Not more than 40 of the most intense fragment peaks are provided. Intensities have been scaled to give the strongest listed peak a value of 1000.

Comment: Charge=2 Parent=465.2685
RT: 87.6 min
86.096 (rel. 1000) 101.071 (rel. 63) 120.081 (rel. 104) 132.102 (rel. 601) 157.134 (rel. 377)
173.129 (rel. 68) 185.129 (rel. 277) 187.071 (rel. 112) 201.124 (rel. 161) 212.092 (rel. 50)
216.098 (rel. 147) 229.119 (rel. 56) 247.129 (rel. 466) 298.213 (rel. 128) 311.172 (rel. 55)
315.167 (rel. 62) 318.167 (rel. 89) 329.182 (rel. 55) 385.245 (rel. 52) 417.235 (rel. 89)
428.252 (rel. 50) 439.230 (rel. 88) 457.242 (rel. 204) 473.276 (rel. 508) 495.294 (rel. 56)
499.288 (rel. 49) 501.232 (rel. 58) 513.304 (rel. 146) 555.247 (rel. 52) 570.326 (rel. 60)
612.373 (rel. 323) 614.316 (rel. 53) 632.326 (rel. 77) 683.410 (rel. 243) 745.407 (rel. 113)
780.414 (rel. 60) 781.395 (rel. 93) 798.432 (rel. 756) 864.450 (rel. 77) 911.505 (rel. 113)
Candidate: ALLSQVADL, confident
Modifications: none
Mass error: -0.5 ppm
Explained intensity: 79%
Observed mass: 928.522 Da
Order not fixed by the main ion series: A1-L2
Fragment assignments: immonium L/I 86.096; b8 798.432; y1 132.102; y2 247.129; a2 157.134; b6 612.373; b2 185.129; b7 683.410; int. LS 201.124; int. SQ 216.098; b5 513.304; b3 298.213; y7 745.407; int. AD 187.071; y3 318.167; y4 417.235; y6 632.326; int. LS-CO 173.129; immonium Q 101.071; int. SQV 315.167; b5-H2O 495.294; y2-H2O 229.119; int. LSQ-H2O 311.172; int. LSQ 329.182; y6-H2O 614.316; b4 385.245; int. LSQV 428.252

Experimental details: Organism(s): Homo sapiens. The spectra come from peptides that were not subjected to protease digestion. Mass spectrometer: Orbitrap Fusion.